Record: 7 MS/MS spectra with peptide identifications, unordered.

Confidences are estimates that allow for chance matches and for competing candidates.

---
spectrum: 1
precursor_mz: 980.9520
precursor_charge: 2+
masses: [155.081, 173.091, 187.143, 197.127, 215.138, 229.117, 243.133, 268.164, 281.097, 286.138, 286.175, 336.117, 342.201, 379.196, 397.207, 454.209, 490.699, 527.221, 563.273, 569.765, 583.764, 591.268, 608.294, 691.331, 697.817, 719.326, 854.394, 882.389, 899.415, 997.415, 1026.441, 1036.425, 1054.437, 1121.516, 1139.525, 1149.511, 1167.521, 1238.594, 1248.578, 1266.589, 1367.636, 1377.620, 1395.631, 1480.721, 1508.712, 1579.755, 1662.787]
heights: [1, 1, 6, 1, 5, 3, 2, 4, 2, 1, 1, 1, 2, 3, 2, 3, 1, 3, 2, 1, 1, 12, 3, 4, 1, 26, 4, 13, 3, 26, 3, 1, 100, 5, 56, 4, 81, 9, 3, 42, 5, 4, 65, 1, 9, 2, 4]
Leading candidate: [+304.2071]-C[+45.9877]HQYDGLVELATIC[+45.9877]
Conf.: highly likely
Source protein: Sarcoplasmic/endoplasmic reticulum calcium ATPase 2 (Atp2a2, O55143)
Identified fragments: b6 1054.44, b7 1167.52, b9 1395.63, a7 1139.53, b8 1266.59, b3 719.33, b5 997.42, b4 882.39, b2 591.27, b10 1508.71, a8 1238.59, int(TI-CO) 187.14, int(TI) 215.14, a9 1367.64, int(LAT-H2O) 268.16, a4 854.39, b7-H2O 1149.51, a3 691.33, b12-H2O 1662.79, b9-H2O 1377.62, b1 454.21, int(VE) 229.12, b8-H2O 1248.58, a6 1026.44, a2 563.27, b11 1579.76, int(LVE) 342.20, y2 281.10, int(EL) 243.13, int(LAT) 286.18, int(DGL) 286.14, b6-H2O 1036.43, int(TI-H2O) 197.13, a10 1480.72, int(AT-H2O) 155.08, int(YDG) 336.12, int(AT) 173.09

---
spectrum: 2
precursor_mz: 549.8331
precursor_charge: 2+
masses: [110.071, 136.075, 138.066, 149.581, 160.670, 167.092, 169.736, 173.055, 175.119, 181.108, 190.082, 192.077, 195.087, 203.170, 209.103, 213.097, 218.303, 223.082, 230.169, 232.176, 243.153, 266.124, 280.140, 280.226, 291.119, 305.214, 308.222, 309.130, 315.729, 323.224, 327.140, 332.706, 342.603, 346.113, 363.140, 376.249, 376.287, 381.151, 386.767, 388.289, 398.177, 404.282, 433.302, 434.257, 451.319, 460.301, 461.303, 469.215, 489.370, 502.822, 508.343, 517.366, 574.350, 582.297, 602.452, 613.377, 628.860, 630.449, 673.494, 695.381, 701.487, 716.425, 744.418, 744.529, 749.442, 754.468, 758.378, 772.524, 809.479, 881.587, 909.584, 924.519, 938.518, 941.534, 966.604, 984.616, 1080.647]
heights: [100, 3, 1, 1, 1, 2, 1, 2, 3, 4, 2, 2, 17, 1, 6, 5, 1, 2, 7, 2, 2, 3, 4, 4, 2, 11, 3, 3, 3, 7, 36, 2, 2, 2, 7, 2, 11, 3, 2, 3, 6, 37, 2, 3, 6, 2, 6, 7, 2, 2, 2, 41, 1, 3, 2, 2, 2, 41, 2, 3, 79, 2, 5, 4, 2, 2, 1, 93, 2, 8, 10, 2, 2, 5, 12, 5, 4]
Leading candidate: [TMTpro]-VLIAAHGN
Conf.: almost certain
Monoisotopic mass: 1097.6518 Da; Intensity explained: 81%; Cleavages seen: 7 of 7
Identified fragments: imm H 110.07, b5 772.52, b4 701.49, b3 630.45, b2 517.37, b1 404.28, y3 327.14, int(HG) 195.09, b7 966.60, a1 376.29, cleaved tag 305.21, b6 909.58, a6 881.59, y5 469.22, int(AH) 209.10, y4 398.18, int(AH-CO) 181.11, a5 744.53, int(AAH) 280.14, y7 695.38, y3-H2O 309.13, y6 582.30, int(AHG) 266.12, y4-NH3 381.15, y2 190.08, a3 602.45, int(HG-CO) 167.09, y2-NH3 173.06, a4 673.49, a2 489.37

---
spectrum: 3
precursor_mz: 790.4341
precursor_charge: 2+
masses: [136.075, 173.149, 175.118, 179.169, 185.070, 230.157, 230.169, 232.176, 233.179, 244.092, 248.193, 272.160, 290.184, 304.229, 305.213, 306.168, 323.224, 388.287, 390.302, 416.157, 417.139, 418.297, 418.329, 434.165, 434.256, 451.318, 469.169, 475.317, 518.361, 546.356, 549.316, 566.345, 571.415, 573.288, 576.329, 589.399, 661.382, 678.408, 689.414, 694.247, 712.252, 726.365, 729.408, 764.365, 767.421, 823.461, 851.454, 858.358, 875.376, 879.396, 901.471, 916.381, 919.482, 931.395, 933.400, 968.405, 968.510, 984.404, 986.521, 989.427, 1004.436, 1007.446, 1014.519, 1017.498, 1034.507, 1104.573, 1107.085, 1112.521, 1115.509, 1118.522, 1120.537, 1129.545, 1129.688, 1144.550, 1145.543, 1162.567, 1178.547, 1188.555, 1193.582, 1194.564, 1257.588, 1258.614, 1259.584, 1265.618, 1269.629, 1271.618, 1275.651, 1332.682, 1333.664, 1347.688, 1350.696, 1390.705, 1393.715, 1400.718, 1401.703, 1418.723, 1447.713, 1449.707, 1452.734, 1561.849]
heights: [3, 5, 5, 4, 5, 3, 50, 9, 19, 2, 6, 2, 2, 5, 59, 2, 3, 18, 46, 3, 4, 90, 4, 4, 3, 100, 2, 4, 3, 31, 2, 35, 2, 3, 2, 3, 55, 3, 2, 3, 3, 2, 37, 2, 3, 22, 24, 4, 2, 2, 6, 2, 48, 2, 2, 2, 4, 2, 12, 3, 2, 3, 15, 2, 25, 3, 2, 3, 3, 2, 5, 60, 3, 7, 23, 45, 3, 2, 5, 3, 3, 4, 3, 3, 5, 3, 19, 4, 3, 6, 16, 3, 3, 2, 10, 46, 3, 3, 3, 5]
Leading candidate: [TMTpro]-IQDW[Trp->Kynurenin]YDK[TMTpro]
Conf.: highly likely
Monoisotopic mass: 1578.8539 Da; Intensity explained: 66%; Cleavages seen: 6 of 6; Source protein: Keratin, type I cytoskeletal 9 (KRT9, P35527)
Identified fragments: y1 451.32, b1 418.30, b6 1129.55, cleaved tag 305.21, b3 661.38, y4 919.48, a1 390.30, y6 1162.57, y3 729.41, y2 566.35, b2 546.36, y5 1034.51, b4 851.45, y6-NH3 1145.54, a4 823.46, b5 1014.52, a5 986.52, y6-H2O 1144.55, y4-H2O 901.47, int(QDW[Trp->Kynurenin]) 434.17, a2 518.36, b6-NH3 1112.52, imm Y 136.08, y2-NH3 549.32, int(DW[Trp->Kynurenin]Y) 469.17, int(QD) 244.09

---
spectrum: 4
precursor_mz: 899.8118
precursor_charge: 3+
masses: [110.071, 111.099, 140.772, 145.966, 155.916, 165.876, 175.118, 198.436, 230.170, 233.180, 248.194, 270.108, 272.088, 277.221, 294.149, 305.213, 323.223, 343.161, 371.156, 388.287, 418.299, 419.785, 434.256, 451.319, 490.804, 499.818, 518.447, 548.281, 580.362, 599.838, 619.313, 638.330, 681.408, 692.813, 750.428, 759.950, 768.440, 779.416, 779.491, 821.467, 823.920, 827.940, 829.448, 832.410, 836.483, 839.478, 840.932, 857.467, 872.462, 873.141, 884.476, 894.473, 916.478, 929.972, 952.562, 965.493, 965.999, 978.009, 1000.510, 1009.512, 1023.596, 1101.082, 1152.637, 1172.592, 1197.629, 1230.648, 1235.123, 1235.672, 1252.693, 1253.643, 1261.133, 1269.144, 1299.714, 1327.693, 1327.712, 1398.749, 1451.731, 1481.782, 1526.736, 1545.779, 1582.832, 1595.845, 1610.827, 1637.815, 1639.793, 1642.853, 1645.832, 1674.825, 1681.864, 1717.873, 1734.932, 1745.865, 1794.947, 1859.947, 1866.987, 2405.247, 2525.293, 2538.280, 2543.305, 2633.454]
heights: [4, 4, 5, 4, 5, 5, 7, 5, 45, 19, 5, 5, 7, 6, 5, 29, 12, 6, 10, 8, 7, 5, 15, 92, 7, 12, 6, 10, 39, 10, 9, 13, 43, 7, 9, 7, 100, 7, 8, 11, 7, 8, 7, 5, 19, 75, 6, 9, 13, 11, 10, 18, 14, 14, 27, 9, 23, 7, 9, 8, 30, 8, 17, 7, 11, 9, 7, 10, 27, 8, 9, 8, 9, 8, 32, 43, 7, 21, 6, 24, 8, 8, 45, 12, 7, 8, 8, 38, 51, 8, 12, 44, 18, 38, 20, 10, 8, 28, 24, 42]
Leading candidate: [TMTpro]-EK[TMTpro]NW[Dioxidation]EAM[Oxidation]EALASTEK[TMTpro]
Conf.: highly likely
Monoisotopic mass: 2696.4149 Da; Intensity explained: 53%; Cleavages seen: 13 of 14; Source protein: Kinectin (Ktn1, Q61595)
Identified fragments: y4 768.44, y1 451.32, y5 839.48, b9-CH4SO 1681.86, b8-CH4SO 1610.83, b9 1745.87, y3 681.41, b6 1398.75, y2 580.36, b8 1674.83, b5 1327.71, y7 1023.60, cleaved tag 305.21, y6 952.56, b7 1545.78, b7-CH4SO 1481.78, b10-CH4SO 1794.95, y8 1152.64, b1 434.26, b10++ 929.97, y5-H2O 821.47, y9-CH4SO 1235.67, b4++ 599.84, y4-H2O 750.43, a5 1299.71, b11++ 965.49, a9 1717.87, b3++ 490.80

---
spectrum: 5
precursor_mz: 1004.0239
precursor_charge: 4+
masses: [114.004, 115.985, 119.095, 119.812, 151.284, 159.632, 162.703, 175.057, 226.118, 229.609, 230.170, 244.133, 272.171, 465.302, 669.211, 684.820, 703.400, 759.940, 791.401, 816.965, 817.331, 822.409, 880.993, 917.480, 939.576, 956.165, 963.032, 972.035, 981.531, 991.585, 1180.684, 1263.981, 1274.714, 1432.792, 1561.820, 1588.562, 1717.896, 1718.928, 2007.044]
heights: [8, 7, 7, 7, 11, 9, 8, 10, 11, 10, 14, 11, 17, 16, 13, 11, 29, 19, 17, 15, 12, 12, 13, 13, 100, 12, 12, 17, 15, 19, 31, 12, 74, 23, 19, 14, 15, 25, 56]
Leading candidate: [TMTpro]-SK[TMTpro]DPGSPQLNQEAM[Oxidation]ADGVEGTPWSAEK[TMTpro]PR picked at isotope +2
Conf.: highly likely
Monoisotopic mass: 4010.0625 Da; Intensity explained: 54%; Cleavages seen: 12 of 28; Source protein: CapZ-interacting protein (Rcsd1, Q3UZA1)
Identified fragments: b3 939.58, y8 1274.71, b6 1180.68, b8++ 703.40, y10 1432.79, b9++ 759.94, y6 991.59, y11 1561.82, b13-H2O++ 972.04, y2 272.17, b10++ 816.97, y13 1717.90, b11++ 880.99, int(PQ) 226.12

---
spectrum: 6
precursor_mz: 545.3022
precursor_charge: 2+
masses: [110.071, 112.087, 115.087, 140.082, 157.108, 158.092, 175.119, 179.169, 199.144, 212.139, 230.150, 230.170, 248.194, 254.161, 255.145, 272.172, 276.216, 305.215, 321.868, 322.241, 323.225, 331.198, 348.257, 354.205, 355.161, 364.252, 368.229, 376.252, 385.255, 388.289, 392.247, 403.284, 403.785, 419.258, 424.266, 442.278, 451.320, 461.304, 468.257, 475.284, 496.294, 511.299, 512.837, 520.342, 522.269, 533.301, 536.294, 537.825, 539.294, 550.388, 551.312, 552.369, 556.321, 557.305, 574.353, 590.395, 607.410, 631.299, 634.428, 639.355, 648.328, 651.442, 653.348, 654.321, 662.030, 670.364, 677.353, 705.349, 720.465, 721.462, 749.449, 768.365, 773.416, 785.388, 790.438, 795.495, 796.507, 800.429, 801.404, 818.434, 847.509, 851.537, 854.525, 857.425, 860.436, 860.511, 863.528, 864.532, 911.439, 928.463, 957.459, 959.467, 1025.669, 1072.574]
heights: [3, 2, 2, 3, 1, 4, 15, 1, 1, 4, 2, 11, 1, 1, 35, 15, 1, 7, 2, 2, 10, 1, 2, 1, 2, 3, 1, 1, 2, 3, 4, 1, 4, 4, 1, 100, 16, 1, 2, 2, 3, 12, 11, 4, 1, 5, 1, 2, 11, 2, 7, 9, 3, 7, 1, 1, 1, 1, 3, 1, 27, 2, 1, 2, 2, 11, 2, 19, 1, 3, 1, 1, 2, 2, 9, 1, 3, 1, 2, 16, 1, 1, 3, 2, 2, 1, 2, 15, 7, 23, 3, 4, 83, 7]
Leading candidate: [TMTpro]-NNN[Deamidated]GLPR
Conf.: almost certain
Monoisotopic mass: 1088.5899 Da; Intensity explained: 45%; Cleavages seen: 6 of 6; Source protein: Broad substrate specificity ATP-binding cassette transporter ABCG2 (Abcg2, Q7TMS5)
Identified fragments: y4 442.28, y2-NH3 255.15, b3 648.33, b4 705.35, b5 818.43, y1 175.12, y2 272.17, a5 790.44, cleaved tag 305.22, y5 557.31, b2 533.30, y1-NH3 158.09, b1 419.26, imm R-NH3 112.09, a4 677.35, y3 385.26, b5-NH3 801.40, y6-NH3 654.32, precursor-H2O++ 536.29, y2-H2O 254.16, y1-H2O 157.11, b5-H2O 800.43, b3-NH3 631.30, y3-NH3 368.23, y4-H2O 424.27

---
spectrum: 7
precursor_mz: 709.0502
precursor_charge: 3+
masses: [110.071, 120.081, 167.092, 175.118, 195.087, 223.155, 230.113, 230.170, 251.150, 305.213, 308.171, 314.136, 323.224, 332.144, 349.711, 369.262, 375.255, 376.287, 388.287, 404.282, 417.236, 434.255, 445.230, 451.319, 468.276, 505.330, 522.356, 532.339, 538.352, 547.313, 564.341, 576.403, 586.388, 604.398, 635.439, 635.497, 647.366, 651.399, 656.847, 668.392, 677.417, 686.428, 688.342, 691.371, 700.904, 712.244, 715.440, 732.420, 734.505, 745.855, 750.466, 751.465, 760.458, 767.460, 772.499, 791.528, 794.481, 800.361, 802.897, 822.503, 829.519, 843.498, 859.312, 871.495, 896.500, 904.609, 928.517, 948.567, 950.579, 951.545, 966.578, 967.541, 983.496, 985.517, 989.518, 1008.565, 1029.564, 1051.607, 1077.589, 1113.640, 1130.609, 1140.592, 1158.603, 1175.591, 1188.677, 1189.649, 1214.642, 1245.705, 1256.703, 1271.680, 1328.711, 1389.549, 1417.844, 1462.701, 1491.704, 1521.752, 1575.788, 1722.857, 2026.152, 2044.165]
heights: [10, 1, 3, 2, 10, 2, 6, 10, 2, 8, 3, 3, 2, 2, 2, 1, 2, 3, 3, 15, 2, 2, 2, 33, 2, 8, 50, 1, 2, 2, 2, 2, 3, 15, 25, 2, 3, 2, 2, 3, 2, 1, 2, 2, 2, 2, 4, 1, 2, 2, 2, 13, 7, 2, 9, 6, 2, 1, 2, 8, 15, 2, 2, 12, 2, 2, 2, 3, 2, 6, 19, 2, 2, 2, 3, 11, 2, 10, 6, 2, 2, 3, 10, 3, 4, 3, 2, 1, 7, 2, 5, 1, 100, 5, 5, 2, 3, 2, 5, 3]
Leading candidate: [+304.2071]-VTVFAEGC[+45.9877]HGHLAK[+304.2071] picked at isotope +2
Conf.: highly likely
Source protein: Electron transfer flavoprotein-ubiquinone oxidoreductase, mitochondrial (Etfdh, Q921G7)
Identified fragments: y2 522.36, y1 451.32, y3 635.44, y6 966.58, b3 604.40, y5 829.52, b1 404.28, b4 751.47, b7 1008.57, imm H 110.07, int(HG) 195.09, y4 772.50, b2 505.33, cleaved tag 305.21, b5 822.50, b6 951.55, a1 376.29, b3-H2O 586.39, int(GHL) 308.17, int(HG-CO) 167.09, a3 576.40, int(HGHL) 445.23, int(HGH) 332.14, int(HL) 251.15, int(HL-CO) 223.16, imm F 120.08

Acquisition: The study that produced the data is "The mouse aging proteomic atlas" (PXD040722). Origin (species): Mus musculus. The digestion used trypsin. Spectrometer: Orbitrap Fusion Lumos.